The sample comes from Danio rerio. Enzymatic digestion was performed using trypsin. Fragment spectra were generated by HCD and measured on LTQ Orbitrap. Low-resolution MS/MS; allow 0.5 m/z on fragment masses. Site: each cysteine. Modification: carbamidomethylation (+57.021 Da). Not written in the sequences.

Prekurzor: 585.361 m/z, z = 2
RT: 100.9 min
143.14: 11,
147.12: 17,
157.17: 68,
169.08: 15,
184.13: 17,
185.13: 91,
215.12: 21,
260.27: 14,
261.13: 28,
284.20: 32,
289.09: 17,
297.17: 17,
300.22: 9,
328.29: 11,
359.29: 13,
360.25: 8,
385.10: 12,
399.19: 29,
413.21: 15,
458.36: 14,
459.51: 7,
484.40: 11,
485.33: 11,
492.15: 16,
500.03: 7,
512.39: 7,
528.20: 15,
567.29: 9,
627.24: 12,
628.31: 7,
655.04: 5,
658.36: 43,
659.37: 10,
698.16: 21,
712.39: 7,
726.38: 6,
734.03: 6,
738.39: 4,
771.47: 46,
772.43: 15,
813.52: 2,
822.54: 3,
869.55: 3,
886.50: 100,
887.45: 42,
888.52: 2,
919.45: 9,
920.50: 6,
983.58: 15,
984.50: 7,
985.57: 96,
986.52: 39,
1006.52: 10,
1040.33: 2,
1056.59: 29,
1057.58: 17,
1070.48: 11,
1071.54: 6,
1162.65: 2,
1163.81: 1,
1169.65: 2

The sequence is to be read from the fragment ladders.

Neutral precursor mass: 1168.707 Da, from m/z 585.361 at charge 2+.

The y series goes from the C-terminus, and its starting value is water plus a proton (19.018):
y1 147.12: +128.10 = K/Q
y2 260.27: +113.15 = L/I
y3 359.29: +99.02 = V
y4 458.36: +99.07 = V
y6 658.36: +200.00 = possibly A + E, or L/I + S, or T + V (order not shown)
y7 771.47: +113.11 = L/I
y8 886.50: +115.03 = D
y9 985.57: +99.07 = V
y10 1056.59: +71.02 = A
Spacing between the final y ion and MH+: 113.12 = L/I

b ions: N-terminus first, starting mass one proton (1.007):
b2 185.13: +184.12 = possibly A + L/I, or P + S (order not shown)
b3 284.20: +99.07 = V
b4 399.19: +114.99 = D
b5 512.39: +113.20 = L/I
b7 712.39: +200.00 = possibly A + E, or L/I + S, or T + V (order not shown)

These singly charged ions give only part of the sequence: LAVDL<200.00>VVL(K/Q). Any L could be I.

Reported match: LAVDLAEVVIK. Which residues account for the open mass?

AE accounts for the 200.00 gap (calc. 200.080).
Its calculated mass is 1168.707 Da, and the precursor gives 1168.707.

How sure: very high, 99%
Fragment annotation: y8 886.50; y9 985.57; b2 185.13; a2 157.17; y7 771.47; y6 658.36; y8 isotope 887.45; y9 isotope 986.52; b3 284.20; y10 1056.59; b4 399.19; y10 isotope 1057.58; y1 147.12; y7 isotope 772.43; y4 458.36; y2 260.27; y3 359.29; y6 isotope 659.37; b5 512.39; b7 712.39; y8-NH3 869.55